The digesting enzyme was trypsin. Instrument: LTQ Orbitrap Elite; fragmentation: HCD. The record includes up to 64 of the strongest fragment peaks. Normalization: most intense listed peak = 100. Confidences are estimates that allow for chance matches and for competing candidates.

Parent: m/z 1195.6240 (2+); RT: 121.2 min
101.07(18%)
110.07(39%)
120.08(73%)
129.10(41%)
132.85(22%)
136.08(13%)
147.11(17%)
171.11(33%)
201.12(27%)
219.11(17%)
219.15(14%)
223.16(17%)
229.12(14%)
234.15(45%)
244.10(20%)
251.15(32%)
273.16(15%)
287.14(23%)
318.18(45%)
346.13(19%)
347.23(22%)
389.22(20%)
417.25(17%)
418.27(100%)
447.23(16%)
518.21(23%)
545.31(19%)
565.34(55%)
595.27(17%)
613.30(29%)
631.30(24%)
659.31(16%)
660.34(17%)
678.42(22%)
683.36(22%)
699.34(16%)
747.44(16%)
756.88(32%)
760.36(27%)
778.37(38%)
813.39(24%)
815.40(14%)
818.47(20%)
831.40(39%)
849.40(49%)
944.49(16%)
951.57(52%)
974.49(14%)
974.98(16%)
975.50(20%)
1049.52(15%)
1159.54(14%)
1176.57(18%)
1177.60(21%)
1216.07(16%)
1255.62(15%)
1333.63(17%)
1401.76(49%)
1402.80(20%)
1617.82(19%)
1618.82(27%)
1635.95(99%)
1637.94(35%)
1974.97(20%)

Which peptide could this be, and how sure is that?
VAFVAGDITDPATSNIAVETAISK
Match confidence: 90%

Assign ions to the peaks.
418.27 y4; 120.08 imm. F; 1401.76 y14; 234.15 y2; 318.18 b3; 129.10 y1-H2O; 171.11 b2; 1618.82 y16 iso1; 347.23 y3; 389.22 internal-AFVA; 818.47 y8; 244.10 internal-AGD; 545.31 b6; 1617.82 y16; 147.11 y1; 417.25 b4; 660.34 b7; 747.44 y7